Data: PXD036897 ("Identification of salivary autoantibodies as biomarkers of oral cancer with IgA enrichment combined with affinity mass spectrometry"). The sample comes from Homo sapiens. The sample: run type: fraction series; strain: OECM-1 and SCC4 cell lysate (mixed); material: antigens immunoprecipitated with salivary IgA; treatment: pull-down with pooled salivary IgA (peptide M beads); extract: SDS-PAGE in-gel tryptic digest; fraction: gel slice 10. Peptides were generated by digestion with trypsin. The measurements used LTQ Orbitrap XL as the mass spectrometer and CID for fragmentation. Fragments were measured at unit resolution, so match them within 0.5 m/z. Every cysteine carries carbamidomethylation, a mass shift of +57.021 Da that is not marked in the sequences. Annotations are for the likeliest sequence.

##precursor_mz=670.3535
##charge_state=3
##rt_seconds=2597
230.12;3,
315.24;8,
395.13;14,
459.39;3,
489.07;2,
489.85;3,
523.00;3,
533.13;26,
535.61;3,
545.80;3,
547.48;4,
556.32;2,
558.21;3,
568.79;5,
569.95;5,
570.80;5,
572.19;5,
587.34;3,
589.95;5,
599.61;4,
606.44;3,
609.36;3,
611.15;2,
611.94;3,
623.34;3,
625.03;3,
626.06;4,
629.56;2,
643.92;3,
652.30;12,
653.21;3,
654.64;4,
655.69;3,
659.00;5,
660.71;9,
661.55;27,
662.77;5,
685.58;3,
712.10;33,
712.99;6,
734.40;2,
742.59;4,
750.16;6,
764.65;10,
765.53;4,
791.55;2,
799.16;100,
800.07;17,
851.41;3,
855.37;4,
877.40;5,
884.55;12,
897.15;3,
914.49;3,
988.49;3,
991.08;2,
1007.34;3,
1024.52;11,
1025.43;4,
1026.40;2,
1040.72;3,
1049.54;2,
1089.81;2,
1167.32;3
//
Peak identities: none made
Sequences that fit: unassigned
Neutral mass: 2008.039 Da